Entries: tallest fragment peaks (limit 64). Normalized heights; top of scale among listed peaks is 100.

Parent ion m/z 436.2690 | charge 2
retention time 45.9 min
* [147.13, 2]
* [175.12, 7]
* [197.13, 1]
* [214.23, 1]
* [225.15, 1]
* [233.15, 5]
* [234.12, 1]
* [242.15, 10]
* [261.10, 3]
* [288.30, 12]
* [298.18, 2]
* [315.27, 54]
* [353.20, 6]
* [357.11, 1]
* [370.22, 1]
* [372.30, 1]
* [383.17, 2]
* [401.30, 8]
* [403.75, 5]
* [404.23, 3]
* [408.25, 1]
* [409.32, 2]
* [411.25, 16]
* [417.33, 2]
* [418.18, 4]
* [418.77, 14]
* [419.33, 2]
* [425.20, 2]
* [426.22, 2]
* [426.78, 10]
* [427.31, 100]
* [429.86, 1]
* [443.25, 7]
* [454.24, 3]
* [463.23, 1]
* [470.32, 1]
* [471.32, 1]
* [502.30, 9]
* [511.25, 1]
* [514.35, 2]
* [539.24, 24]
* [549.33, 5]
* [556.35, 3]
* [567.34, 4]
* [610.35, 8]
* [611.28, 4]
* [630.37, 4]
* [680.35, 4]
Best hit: QLQTIIR
Est. probability: 99%
Formula: C38H70N12O11; Calculated monoisotopic mass: 870.5287 Da; Error: -6.0 ppm; Protein match: Importin N-terminal domain-containing protein (AB1Y20_007671, A0AB34IY86); Location: 711-717; Species: Prymnesium parvum; Precursor neutral mass: 870.523 Da; Stretches of unproven order: Q1-L2
Annotated peaks: 175.12: y1+, 288.30: y2+, 401.30: y3+, 502.30: y4+, 630.37: y5+, 242.15: b2+, 353.20: b3-NH3+, 454.24: b4-NH3+, 567.34: b5-NH3+, 680.35: b6-NH3+, 443.25: a4+, 556.35: a5+, 427.31: prec-H2O++

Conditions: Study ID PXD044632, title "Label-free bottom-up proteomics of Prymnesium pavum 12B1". Species of origin: Prymnesium parvum. Recorded for this sample: strain: 12B1; material: lyophilized cell pellet; extract: tryptic peptides (urea/SDS lysate). The protease here was trypsin. Setup: Orbitrap Fusion, CID. Fragment tolerance: 0.5 m/z.